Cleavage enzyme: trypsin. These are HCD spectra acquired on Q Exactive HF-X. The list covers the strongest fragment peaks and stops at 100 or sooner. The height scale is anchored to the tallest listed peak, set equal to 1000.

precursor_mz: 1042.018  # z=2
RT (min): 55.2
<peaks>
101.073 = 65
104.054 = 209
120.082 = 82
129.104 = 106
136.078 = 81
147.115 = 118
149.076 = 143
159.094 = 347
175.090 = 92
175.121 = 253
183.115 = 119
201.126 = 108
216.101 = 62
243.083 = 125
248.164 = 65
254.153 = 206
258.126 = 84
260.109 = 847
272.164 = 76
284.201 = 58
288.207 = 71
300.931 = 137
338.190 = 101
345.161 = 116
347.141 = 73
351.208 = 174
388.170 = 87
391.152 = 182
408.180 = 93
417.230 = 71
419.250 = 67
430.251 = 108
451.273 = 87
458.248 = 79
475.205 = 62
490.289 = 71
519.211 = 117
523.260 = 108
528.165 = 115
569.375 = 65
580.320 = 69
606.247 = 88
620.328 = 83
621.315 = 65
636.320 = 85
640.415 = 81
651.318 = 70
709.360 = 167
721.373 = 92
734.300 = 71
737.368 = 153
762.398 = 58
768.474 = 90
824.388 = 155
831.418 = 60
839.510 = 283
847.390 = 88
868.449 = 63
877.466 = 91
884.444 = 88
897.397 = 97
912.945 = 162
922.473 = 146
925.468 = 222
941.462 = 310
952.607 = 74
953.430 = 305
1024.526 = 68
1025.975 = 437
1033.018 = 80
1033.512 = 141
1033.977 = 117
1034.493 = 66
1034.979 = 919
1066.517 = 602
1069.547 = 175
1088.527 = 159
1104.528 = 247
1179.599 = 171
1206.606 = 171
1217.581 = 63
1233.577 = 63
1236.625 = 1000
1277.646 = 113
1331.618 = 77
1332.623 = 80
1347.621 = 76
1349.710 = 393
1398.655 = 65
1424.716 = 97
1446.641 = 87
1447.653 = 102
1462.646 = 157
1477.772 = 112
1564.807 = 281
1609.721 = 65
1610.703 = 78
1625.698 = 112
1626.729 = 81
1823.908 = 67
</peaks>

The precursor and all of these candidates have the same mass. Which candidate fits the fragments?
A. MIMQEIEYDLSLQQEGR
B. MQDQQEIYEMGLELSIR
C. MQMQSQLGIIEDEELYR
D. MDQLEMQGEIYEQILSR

The peptide is MQMQSQLGIIEDEELYR (C). Matching the b and y ions to the spectrum gives 2 for A, 4 for B, 19 for C and 1 for D.

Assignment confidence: good, 90%
Labelled peaks:
m/z 1236.625: y(10)
m/z 260.109: b(2)
m/z 1066.517: y(8)
m/z 1349.710: y(11)
m/z 953.430: y(7)
m/z 1564.807: y(13)
m/z 175.121: y(1)
m/z 104.054: immonium M
m/z 391.152: b(3)
m/z 1179.599: y(9)
m/z 709.360: y(5)
m/z 824.388: y(6)
m/z 243.083: b(2)-NH3
m/z 519.211: b(4)
m/z 1477.772: y(12)
m/z 338.190: y(2)
m/z 847.390: b(7)
m/z 606.247: b(5)
m/z 451.273: y(3)
m/z 388.170: internal QMQ
m/z 136.078: immonium Y
m/z 347.141: internal MQS
m/z 734.300: b(6)
m/z 580.320: y(4)
m/z 1823.908: y(15)
m/z 101.073: immonium Q
m/z 475.205: internal QMQS
m/z 284.201: internal LGI
Apparently also in the isolation window: ISAWYDNEYGFTSNM(ox)IR (2+, m/z 1041.98): b(2) 201.126, b(3) 272.164, y(2) 288.207, b(4) 458.248, b(5) 621.315, y(5) 636.320, y(6) 737.368, y(7) 884.444, y(8) 941.462, y(9) 1104.528, y(10) 1233.577, y(11) 1347.621, y(12) 1462.646